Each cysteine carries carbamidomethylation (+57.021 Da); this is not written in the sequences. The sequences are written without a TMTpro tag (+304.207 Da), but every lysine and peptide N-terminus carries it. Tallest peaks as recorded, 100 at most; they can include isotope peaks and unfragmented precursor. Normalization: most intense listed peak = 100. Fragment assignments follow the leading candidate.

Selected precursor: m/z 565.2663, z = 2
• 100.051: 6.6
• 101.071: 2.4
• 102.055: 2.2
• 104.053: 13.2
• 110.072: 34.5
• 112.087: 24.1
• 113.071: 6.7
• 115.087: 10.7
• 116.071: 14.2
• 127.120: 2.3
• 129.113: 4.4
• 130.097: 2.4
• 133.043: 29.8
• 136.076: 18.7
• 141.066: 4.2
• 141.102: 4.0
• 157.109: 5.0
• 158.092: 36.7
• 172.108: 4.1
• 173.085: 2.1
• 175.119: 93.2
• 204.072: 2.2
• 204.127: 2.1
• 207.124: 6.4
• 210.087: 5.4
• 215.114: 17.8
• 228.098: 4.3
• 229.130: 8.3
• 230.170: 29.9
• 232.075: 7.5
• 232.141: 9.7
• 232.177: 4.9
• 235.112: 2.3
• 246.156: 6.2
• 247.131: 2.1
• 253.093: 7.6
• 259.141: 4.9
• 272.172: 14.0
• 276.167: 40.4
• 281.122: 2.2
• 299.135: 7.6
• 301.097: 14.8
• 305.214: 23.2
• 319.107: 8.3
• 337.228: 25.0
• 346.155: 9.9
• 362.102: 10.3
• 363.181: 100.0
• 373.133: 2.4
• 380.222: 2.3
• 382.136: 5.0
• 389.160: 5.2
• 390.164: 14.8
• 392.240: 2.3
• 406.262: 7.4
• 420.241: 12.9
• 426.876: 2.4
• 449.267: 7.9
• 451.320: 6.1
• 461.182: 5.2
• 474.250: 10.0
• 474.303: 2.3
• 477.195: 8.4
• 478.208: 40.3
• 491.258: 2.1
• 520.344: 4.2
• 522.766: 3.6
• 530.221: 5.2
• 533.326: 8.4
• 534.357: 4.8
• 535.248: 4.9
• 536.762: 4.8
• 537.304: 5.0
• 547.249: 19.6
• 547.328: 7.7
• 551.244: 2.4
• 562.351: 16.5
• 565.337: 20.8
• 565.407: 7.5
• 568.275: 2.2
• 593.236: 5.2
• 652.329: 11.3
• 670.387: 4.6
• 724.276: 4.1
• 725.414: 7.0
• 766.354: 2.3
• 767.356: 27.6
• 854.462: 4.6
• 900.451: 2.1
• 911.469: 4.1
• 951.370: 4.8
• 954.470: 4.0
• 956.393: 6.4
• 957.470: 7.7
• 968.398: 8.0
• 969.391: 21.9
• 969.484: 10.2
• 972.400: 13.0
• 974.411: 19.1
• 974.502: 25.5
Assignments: 104.053 is M immonium; 112.087 is R-NH3 immonium; 127.120 is reporter ion; 129.113 is R immonium; 157.109 is y1-H2O; 158.092 is y1-NH3; 175.119 is y1; 215.114 is y2-NH3; 232.141 is y2; 305.214 is whole tag; 346.155 is y3-NH3; 362.102 is int. MDD; 363.181 is y3; 406.262 is b1; 461.182 is y4-NH3; 478.208 is y4; 537.304 is b2; 593.236 is y5; 652.329 is b3; 724.276 is y6; 767.356 is b4
Potential peptides:
* TMDDMGR, 99%
Elemental formula: C38[13C]7H77N11[15N]2O16S2
Precursor mass error: -4.2 ppm
Precursor neutral mass: 1128.518 Da

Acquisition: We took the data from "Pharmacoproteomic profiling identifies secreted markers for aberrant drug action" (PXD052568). Organism(s): Homo sapiens. Sample conditions: strain: HepaRG. Proteolysis: trypsin.